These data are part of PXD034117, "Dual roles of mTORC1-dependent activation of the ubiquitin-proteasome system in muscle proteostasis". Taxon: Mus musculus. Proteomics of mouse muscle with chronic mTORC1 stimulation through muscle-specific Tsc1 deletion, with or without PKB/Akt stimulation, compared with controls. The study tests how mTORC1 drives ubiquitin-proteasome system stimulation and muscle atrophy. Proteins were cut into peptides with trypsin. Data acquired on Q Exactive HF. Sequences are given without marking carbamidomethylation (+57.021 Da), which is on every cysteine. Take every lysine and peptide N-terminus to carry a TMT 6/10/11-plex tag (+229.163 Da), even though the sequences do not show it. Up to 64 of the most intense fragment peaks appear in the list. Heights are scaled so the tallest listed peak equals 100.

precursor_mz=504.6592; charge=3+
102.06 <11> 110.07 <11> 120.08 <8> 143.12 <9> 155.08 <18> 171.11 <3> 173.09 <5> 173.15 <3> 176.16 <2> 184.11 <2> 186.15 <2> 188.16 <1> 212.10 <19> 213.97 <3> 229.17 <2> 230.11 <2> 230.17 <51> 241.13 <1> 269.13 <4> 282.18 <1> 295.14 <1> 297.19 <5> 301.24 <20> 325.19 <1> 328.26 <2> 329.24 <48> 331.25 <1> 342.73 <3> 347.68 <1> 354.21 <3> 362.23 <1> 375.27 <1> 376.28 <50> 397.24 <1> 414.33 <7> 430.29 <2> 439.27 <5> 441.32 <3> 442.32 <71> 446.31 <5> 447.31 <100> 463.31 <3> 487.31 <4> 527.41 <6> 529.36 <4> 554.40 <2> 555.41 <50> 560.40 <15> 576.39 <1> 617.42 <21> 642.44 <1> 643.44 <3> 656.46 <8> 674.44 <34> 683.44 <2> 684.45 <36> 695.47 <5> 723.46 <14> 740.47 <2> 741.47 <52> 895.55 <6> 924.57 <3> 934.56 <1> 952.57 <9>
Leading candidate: VLLEGPGGLAK
Probability correct: 99%
Chemical formula: C64[13C]8H124N14[15N]2O18
Monoisotopic mass: 1510.9489 Da
Intensity explained: 86%
Bonds covered: 10 of 10
Order not fixed by the main ion series: none
Assignments: 376.28: y1, 447.31: y2, 560.40: y3, 617.42: y4, 674.44: y5, 329.24: b1, 442.32: b2, 555.41: b3, 684.45: b4, 741.47: b5, 895.55: b7, 952.57: b8, 430.29: y2-NH3, 723.46: b5-H2O, 934.56: b8-H2O, 301.24: a1, 414.33: a2, 527.41: a3, 656.46: a4, 924.57: a8, 143.12: int. GL-CO, 155.08: int. GP, 171.11: int. GL, 212.10: int. GPG, 269.13: int. GPGG, 325.19: int. PGGL, 102.06: imm(E), 230.17: intact tag